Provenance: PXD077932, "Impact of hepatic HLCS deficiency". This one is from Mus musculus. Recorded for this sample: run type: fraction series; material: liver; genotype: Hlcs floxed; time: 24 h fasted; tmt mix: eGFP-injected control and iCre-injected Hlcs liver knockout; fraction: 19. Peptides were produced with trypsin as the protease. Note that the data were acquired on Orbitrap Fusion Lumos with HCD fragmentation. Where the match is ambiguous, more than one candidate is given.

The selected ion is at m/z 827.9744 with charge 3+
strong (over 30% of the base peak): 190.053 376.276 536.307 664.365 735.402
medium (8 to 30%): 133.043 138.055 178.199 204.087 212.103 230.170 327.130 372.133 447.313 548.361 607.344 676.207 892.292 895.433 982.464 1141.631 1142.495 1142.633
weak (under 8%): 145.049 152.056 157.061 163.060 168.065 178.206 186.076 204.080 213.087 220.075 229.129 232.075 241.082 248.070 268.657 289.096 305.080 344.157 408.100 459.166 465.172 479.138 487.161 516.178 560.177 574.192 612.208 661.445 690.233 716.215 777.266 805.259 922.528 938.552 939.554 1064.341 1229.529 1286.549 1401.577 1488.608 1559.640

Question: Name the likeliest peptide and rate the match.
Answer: (+42.01)-M(+15.99)DPNC(+57.02)SC(+57.02)ASDGSC(+57.02)SC(+57.02)AGAC(+57.02)K(+229.16) 0.99

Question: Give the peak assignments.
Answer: 133.043 -> immonium C(cam); 190.053 -> b1; 204.080 -> C(+57.02)A-28 internal; 212.103 -> PN internal; 213.087 -> DP internal; 220.075 -> C(+57.02)S-28 internal; 230.170 -> whole tag; 232.075 -> C(+57.02)A internal; 241.082 -> b2-64; 248.070 -> C(+57.02)S internal; 268.657 -> y2^2; 289.096 -> C(+57.02)AG internal; 305.080 -> b2; 327.130 -> DPN internal; 372.133 -> PNC(+57.02) internal; 376.276 -> y1; 408.100 -> C(+57.02)SC(+57.02) internal; 459.166 -> PNC(+57.02)S internal; 479.138 -> C(+57.02)SC(+57.02)A internal; 487.161 -> DPNC(+57.02) internal; 516.178 -> b4; 536.307 -> y2; 607.344 -> y3; 612.208 -> b5-64; 664.365 -> y4; 676.207 -> b5; 690.233 -> PNC(+57.02)SC(+57.02)A internal; 735.402 -> y5; 895.433 -> y6; 982.464 -> y7; 1142.495 -> y8; 1229.529 -> y9; 1286.549 -> y10; 1401.577 -> y11; 1488.608 -> y12; 1559.640 -> y13

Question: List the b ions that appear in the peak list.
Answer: b1, b2, b4 and b5.